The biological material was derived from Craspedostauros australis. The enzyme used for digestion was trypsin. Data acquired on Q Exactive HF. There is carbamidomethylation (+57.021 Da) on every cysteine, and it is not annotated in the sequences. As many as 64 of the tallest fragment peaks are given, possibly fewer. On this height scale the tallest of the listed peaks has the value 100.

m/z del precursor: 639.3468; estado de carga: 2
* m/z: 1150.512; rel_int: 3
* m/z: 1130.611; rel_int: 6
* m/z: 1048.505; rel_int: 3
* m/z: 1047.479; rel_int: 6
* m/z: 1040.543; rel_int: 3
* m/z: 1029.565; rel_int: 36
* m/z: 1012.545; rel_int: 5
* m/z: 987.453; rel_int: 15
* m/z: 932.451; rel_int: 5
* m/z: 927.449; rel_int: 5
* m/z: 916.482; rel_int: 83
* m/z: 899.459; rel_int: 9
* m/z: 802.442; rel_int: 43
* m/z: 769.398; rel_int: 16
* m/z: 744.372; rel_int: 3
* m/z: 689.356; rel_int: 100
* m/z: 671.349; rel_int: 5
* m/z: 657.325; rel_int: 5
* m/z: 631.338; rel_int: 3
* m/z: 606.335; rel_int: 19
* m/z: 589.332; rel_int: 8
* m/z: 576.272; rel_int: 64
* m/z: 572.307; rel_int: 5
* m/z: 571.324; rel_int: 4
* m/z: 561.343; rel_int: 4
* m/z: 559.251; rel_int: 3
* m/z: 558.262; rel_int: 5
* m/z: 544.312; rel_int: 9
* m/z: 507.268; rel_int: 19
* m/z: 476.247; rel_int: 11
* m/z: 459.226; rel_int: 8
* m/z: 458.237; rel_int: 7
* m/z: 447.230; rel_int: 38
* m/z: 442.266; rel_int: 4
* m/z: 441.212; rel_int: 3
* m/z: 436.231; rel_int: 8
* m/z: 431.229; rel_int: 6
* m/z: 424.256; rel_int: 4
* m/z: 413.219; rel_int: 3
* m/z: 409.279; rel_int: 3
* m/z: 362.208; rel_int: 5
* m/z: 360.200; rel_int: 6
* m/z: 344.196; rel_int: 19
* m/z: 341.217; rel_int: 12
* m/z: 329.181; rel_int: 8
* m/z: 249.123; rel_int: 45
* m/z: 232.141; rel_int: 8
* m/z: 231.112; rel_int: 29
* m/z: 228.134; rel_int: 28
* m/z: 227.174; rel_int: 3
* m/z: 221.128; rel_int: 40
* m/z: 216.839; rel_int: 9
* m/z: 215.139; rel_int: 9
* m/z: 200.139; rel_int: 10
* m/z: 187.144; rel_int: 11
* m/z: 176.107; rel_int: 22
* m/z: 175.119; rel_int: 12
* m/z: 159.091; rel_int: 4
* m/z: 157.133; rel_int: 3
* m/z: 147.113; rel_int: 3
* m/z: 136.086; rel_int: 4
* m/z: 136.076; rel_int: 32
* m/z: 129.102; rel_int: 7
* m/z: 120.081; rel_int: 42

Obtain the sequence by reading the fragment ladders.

With a charge of 2+, the precursor at m/z 639.3468 amounts to 1276.679 Da as a neutral molecule.

Here is the y series, read from the C-terminus and starting from water plus a proton (19.018):
y1 175.119: +156.101 = R
y2 232.141: +57.022 = G
y3 360.200: +128.059 = Q
y4 447.230: +87.030 = S
y5 576.272: +129.042 = E
y6 689.356: +113.084 = L/I
y7 802.442: +113.086 = L/I
y8 916.482: +114.040 = N
y9 1029.565: +113.083 = L/I
y10 1130.611: +101.046 = T
From the last y ion up to MH+: 147.08 = F

b ions: N-terminus first, starting mass one proton (1.007):
b2 249.123: +248.116 = a mass that would fit F + T
b3 362.208: +113.085 = L/I
b4 476.247: +114.039 = N
b5 589.332: +113.085 = L/I

We match the spectrum to FTINLLESQGR, calculated mass 1276.678 Da. The steps do not tell L from I, so the letters chosen there are not shown by the ladders.

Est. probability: 99%
Labelled peaks: Imm-F 120.081, y1 175.119, int TI-CO 187.144, int IN-CO 200.139, int TI 215.139, a2 221.128, int LL 227.174, int IN 228.134, b2-H2O 231.112, y2 232.141, b2 249.123, int TIN 329.181, int INL 341.217, b3-H2O 344.196, y3 360.200, b3 362.208, int TINL 442.266, y4 447.230, b4-H2O 458.237, b4-NH3 459.226, b4 476.247, y5-H2O 558.262, y5-NH3 559.251, a5 561.343, b5-H2O 571.324, b5-NH3 572.307, y5 576.272, b5 589.332, y6-H2O 671.349, y6 689.356, y7 802.442, y8-NH3 899.459, y8 916.482, y9-NH3 1012.545, y9 1029.565, y10 1130.611